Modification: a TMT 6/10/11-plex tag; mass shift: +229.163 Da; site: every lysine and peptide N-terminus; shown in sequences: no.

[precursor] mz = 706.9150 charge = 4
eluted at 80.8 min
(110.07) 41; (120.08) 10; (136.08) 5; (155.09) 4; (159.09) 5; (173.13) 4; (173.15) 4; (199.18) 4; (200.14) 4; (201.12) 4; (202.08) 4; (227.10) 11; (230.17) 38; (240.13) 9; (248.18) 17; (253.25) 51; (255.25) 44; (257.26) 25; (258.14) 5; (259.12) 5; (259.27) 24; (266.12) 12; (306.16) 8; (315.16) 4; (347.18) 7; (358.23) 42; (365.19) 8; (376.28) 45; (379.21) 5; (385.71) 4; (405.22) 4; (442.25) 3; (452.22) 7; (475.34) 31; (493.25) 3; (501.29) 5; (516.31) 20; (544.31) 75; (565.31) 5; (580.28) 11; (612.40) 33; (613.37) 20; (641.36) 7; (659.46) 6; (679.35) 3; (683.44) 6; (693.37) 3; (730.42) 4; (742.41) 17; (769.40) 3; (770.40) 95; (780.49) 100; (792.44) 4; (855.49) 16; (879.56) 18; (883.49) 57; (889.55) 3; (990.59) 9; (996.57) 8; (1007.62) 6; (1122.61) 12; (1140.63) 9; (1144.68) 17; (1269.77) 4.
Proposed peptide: QWPELIGSLLSNIHQVPAHVK [0.99]
PTMs: only the fixed ones | Molecular formula: C125[13C]8H212N32[15N]2O33 | Mass error: +5.1 ppm | Backbone bonds with an ion: 15 of 20 | Observed mass: 2823.631 Da | Order taken from the database: G7-S8, L9-I13
Identified fragments: imm H = 110.07, imm W = 159.09, int SL-CO = 173.13, int SL = 201.12, int SN = 202.08, int PE = 227.10, intact tag = 230.17, int IGS-H2O = 240.13, int IGS = 258.14, int HQ = 266.12, int PAH = 306.16, int LSN = 315.16, b1+ = 358.23, int NIH = 365.19, y1+ = 376.28, int IHQ = 379.21, int VPAH = 405.22, int SNIH = 452.22, y2+ = 475.34, int NIHQ = 493.25, a2+ = 516.31, b2+ = 544.31, y3+ = 612.40, a3+ = 613.37, b3+ = 641.36, y4+ = 683.44, a4+ = 742.41, b4+ = 770.40, y5+ = 780.49, a5+ = 855.49, y6+ = 879.56, b5+ = 883.49, y7-NH3+ = 990.59, b6+ = 996.57, y7+ = 1007.62, b8-H2O+ = 1122.61, b8+ = 1140.63, y8+ = 1144.68

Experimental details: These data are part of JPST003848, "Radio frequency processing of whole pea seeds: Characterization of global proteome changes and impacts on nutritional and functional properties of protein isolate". The sample analysed here came from Lathyrus oleraceus subsp. oleraceus. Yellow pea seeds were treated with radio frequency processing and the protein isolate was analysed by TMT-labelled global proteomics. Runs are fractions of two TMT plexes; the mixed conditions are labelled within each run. Recorded for this sample: material: seed protein isolate. Protein digestion was performed with trypsin. Analysis was carried out on Q Exactive.